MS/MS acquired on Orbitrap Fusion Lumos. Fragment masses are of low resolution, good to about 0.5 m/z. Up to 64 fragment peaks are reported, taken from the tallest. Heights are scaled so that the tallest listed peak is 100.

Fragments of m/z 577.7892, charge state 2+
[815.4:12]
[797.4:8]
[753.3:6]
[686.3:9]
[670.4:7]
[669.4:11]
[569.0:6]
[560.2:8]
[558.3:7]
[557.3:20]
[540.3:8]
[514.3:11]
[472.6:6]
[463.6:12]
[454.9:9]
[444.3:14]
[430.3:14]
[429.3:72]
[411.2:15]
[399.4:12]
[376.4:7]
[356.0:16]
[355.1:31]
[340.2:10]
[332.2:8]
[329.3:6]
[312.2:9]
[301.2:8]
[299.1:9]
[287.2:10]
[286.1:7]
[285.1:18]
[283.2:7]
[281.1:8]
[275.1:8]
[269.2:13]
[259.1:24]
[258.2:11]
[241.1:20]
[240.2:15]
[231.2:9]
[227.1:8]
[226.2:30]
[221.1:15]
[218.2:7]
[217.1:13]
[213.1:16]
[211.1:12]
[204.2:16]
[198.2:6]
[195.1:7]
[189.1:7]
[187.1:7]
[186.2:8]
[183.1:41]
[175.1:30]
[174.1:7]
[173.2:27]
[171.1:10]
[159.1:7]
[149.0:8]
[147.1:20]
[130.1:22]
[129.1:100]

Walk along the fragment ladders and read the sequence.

The precursor, m/z 577.7892 with charge state 2+, has neutral mass 1153.564 Da.

y-ion series, C-terminus onward, starting at 19.018 (water plus a proton):
y1 147.1: +128.1 = K/Q
y2 204.2: +57.1 = G
y3 275.1: +70.9 = A
y4 332.2: +57.1 = G
y5 429.3: +97.1 = P
y6 557.3: +128.0 = K/Q
y7 686.3: +129.0 = E
y8 815.4: +129.1 = E
End of the y ladder to MH+: 339.2 = an unassigned stretch

We read the b series from the N-terminus, starting from a proton (1.007):
b2 211.1: +210.1 = possibly L/I + P
b3 340.2: +129.1 = E

Together the steps give [gap 210.1]EEE(K/Q)PGAG(K/Q), with each open stretch written as its mass.

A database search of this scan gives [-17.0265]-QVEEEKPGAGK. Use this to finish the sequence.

[-17.0265]-QV accounts for the 210.1 gap (calc. 210.100).
Peptide mass: 1153.562 Da (calculated).

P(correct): 99%
Peak annotations:
mz,ion
129.1,y1-H2O+
429.3,y5+
183.1,a2+
557.3,y6+
147.1,y1+
204.2,y2+
430.3,y5+ 13C
211.1,b2+
815.4,y8+
258.2,y3-NH3+
669.4,y7-NH3+
340.2,b3+
686.3,y7+
312.2,a3+
186.2,y2-H2O+
275.1,y3+
797.4,y8-H2O+
332.2,y4+
540.3,y6-NH3+
558.3,y6+ 13C